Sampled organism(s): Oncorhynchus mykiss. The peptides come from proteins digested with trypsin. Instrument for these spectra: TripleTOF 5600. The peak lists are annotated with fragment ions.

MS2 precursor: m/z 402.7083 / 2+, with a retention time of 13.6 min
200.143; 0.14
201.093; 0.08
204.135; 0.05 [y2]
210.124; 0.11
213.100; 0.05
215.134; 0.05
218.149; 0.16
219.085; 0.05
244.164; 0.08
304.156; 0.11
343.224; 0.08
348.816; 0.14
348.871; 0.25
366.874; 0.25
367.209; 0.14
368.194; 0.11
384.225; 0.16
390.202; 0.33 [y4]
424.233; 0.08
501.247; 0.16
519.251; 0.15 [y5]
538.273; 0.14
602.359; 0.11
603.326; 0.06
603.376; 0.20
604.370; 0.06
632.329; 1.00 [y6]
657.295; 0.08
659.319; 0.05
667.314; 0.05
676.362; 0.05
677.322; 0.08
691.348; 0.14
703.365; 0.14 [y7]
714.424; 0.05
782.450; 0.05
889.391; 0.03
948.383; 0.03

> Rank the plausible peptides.
1. TALEGEGK: confident

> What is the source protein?
Heterogeneous nuclear ribonucleoprotein A/B (A0A8C7QX29), residues 49 to 56; number of other genes with the same peptide: 2.

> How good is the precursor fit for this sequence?
Taking 402.7085 as the calculated m/z, the error equals -0.6 ppm.

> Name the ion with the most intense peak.
Ion y6 is the peak at m/z 632.329: the last 6 residues (LEGEGK), charge 1+.